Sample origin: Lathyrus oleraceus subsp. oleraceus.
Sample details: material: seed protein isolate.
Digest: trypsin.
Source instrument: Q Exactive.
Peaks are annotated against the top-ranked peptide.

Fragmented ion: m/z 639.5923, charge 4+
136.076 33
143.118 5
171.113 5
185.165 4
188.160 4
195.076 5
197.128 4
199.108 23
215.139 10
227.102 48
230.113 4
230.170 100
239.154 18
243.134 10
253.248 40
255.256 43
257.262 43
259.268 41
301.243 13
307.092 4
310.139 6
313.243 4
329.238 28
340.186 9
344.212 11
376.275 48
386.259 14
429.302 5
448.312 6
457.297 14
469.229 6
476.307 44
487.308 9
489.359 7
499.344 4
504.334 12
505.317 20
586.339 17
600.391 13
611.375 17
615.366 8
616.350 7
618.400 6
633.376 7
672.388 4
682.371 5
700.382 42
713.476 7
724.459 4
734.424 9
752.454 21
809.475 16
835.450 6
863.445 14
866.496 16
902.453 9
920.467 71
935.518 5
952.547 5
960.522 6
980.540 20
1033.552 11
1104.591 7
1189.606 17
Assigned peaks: 376.275 = y1 +K(tmt) | 505.317 = y2 +E | 633.376 = y3 +Q | 734.424 = y4 +T | 960.522 = y6 +PE | 902.453 = y14(2+) | 329.238 = b1 +(tmt)-V | 476.307 = b2 +F | 752.454 = b4 +YL | 809.475 = b5 +G | 866.496 = b6 +G | 980.540 = b7 +N | 487.308 = y2-H2O | 615.366 = y3-H2O | 616.350 = y3-NH3 | 1189.606 = b9-NH3 | 301.243 = a1 | 448.312 = a2 | 611.375 = a3 | 724.459 = a4 | 952.547 = a7 | 340.186 = internal PEI | 469.229 = internal PEIE | 136.076 = Imm-Y | 230.170 = cleaved tag
Suggested sequence: (tmt)-VFYLGGNPEIEFPETQEK(tmt) (high)
Chemical formula: C113[13C]8H181N23[15N]2O35; Matched intensity: 44%; Backbone bonds with an ion: 11 of 17; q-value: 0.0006; From protein: Cupin type-1 domain-containing protein (KIW84_061704, A0A9D4W4Y0); Position in protein: 186-203; Neutral mass: 2554.340 Da; Order not shown by the fragments: Y3-L4, P8-F12, P13-E14